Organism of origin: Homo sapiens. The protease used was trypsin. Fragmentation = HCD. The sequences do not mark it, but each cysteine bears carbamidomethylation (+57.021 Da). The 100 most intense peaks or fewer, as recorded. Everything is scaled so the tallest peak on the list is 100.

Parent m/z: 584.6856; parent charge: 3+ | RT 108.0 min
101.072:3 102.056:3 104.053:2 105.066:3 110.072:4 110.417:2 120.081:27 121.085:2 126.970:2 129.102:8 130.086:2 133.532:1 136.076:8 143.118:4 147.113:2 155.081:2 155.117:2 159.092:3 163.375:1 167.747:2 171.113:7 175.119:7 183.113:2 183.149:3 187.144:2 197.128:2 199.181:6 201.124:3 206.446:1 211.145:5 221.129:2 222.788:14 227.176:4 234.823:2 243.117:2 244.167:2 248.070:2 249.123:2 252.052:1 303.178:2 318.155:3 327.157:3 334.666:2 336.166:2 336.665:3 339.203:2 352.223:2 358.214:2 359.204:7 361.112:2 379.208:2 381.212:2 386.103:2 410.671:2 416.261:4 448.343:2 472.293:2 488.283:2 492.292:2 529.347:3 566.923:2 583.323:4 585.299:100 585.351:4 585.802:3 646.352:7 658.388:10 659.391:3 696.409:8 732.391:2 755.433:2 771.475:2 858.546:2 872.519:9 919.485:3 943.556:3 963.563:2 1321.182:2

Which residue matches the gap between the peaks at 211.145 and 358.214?
The spacing of 147.069 matches phenylalanine (F), whose residue mass is 147.068.

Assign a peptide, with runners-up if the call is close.
1. PLFPQILATIELLQR 99%

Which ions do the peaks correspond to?
imm. Q = 101.072 | imm. E = 102.056 | imm. F = 120.081 | imm. F isotope = 121.085 | y1 = 175.119 | a2 = 183.149 | b2 = 211.145 | y2 = 303.178 | int(PQI) = 339.203 | b3 = 358.214 | y3 = 416.261 | y4 = 529.347 | y5 = 658.388 | y5 isotope = 659.391 | b6 = 696.409 | y6 = 771.475 | y7 = 872.519 | y8 = 943.556 | b9-H2O = 963.563

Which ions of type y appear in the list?
y1, y2, y3, y4, y5, y6, y7 and y8.

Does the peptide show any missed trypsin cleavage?
Missed sites: 0.

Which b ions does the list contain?
b2, b3 and b6.